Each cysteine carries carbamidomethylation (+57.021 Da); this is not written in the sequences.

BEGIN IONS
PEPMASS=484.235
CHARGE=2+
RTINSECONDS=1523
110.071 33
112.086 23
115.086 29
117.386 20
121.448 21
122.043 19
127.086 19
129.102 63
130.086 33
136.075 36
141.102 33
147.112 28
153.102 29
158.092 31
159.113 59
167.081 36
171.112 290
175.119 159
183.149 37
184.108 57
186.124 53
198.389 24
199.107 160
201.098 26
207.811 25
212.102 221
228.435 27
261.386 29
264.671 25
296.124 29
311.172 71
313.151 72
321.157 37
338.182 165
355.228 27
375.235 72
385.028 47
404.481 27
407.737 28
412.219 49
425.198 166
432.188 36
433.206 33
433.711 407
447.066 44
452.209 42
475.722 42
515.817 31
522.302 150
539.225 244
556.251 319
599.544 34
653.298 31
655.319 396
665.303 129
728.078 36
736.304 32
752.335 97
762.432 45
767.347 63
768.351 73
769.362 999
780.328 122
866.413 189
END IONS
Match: TPNVW[Dioxidation]YR - 90%
Modifications: dioxidation on W5
Molecular formula: C44H62N12O13
From protein: Carbohydrate binding module family 6 protein (Fjoh_3324, A5FEN6)
Protein positions: 538-544
Precursor neutral mass: 966.455 Da
Fragment matches: 175.119 y1, 338.182 y2, 556.251 y3, 655.319 y4, 769.362 y5, 866.413 y6, 433.711 y6++, 199.107 b2, 313.151 b3, 412.219 b4, 158.092 y1-NH3, 321.157 y2-NH3, 539.225 y3-NH3, 752.335 y5-NH3, 425.198 y6-NH3++, 296.124 b3-NH3, 171.112 a2, 475.722 parent-NH3++, 184.108 internal PN-CO, 212.102 internal PN, 311.172 internal PNV, 432.188 internal NVW[Dioxidation], 112.086 R-NH3 immonium, 136.075 Y immonium

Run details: The biological source of the sample is Flavobacterium johnsoniae UW101. Sample conditions: strain: UW101; extract: SDS-PAGE gel bands, trypsin digest. Protein digestion was performed with trypsin. Analysis was carried out on Orbitrap Fusion Lumos.